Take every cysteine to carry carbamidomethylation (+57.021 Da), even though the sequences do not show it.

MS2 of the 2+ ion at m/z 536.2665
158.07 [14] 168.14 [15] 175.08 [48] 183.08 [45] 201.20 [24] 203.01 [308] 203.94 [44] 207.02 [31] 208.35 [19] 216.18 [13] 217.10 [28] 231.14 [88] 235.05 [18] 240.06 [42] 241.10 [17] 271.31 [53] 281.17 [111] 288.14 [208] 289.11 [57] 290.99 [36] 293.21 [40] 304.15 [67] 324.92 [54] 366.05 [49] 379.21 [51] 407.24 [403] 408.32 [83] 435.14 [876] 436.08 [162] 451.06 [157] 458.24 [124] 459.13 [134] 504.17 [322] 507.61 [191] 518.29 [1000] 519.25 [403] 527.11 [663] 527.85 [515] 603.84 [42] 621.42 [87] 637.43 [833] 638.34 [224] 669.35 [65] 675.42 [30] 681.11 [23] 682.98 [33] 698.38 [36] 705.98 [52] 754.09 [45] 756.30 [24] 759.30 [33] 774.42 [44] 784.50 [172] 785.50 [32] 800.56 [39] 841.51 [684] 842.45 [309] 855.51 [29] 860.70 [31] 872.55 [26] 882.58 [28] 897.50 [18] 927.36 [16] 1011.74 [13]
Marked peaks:
435.14 b4
637.43 y5
841.51 y7
527.11 parent-18^2+
842.45 y7 13C
203.01 a2
638.34 y5 13C
288.14 b3
784.50 y6
436.08 b4 13C
451.06 y3
231.14 b2
621.42 b6
304.15 y2
175.08 y1
785.50 y6 13C
897.50 b8
Proposed peptides:
1. (+26)-GFGFVSFER (confidence 0.85)
2. another sequence or form (confidence 0.15)
Explained intensity: 52%
Order not shown by the fragments: G1-F2, V5-S6

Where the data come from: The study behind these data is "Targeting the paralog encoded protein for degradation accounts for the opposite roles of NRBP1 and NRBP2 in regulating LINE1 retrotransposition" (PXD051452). The origin of the sample is Homo sapiens. Experimental condition: strain: MCF-7; material: cells; extract: immunoprecipitate, in-gel trypsin digest. The protein sample was treated with trypsin for digestion. Low-resolution MS/MS; allow 0.5 m/z on fragment masses.